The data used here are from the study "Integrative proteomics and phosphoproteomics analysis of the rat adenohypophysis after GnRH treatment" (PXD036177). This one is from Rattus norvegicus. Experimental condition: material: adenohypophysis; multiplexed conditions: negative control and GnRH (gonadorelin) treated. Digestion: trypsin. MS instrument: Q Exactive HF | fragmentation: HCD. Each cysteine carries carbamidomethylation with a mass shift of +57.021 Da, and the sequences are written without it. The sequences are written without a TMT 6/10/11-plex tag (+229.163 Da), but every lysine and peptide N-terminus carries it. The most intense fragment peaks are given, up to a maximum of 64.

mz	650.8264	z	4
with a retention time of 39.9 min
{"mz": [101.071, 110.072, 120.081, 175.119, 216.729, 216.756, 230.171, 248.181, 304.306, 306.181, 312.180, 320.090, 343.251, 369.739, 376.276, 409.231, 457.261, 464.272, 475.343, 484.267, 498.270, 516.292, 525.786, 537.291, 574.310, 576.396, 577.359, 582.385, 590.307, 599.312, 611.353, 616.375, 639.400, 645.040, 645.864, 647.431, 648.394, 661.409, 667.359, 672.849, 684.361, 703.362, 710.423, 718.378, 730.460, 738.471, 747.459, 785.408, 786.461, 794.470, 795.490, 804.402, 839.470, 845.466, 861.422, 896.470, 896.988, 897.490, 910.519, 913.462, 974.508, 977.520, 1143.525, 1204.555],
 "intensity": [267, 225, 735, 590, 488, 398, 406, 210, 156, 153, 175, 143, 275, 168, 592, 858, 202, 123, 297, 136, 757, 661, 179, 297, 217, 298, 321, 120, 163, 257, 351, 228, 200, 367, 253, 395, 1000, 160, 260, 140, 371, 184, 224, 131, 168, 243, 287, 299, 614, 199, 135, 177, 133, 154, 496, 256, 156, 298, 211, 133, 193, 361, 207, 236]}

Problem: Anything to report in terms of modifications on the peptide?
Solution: Negative.

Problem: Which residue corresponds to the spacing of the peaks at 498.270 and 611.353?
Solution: For a gap of 113.083, the match is leucine or isoleucine (L/I), with residue mass 113.084.

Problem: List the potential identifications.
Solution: MHIVEQTEFIDDQTFQPHR
How sure: firm

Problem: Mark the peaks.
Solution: [(175.119, "y1"), (312.180, "y2"), (409.231, "y3"), (537.291, "y4"), (684.361, "y5"), (785.408, "y6"), (913.462, "y7"), (1143.525, "y9"), (498.270, "b2"), (611.353, "b3"), (306.181, "b3++"), (710.423, "b4"), (839.470, "b5"), (484.267, "b6++"), (599.312, "b8++"), (672.849, "b9++"), (525.786, "b7-H2O++"), (590.307, "b8-H2O++"), (101.071, "imm(Q)"), (110.072, "imm(H)"), (120.081, "imm(F)"), (230.171, "cleaved tag")]

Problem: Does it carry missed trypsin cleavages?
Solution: Missed sites: 0.

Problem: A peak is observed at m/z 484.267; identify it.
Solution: That's b6++ at m/z 484.267, in other words the first 6 residues (MHIVEQ), charge 2+.